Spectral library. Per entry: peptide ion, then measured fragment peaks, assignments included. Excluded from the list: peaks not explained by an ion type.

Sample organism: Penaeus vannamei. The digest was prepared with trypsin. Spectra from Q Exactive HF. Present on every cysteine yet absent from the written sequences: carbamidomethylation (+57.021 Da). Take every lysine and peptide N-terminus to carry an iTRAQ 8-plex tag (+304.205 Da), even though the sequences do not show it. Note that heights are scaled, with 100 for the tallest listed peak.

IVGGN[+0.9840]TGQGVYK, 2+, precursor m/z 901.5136
136.076 5 Imm-Y
157.097 6 internal-VG
390.296 15 a1
418.290 100 b1
451.313 27 y1
489.366 4 a2
517.359 25 b2
574.381 7 b3
614.376 17 y2
631.407 4 b4
713.452 2 y3
746.430 20 b5
770.469 8 y4
847.478 3 b6
892.498 3 prec-18^2+
893.011 3 prec-17^2+
955.540 4 y6
1032.561 5 b8
1056.592 14 y7
1089.577 6 b9
1171.634 3 y8
1188.655 7 b10
1285.668 10 y10
1351.703 4 b11
1384.730 16 y11
Estimated confidence: very strong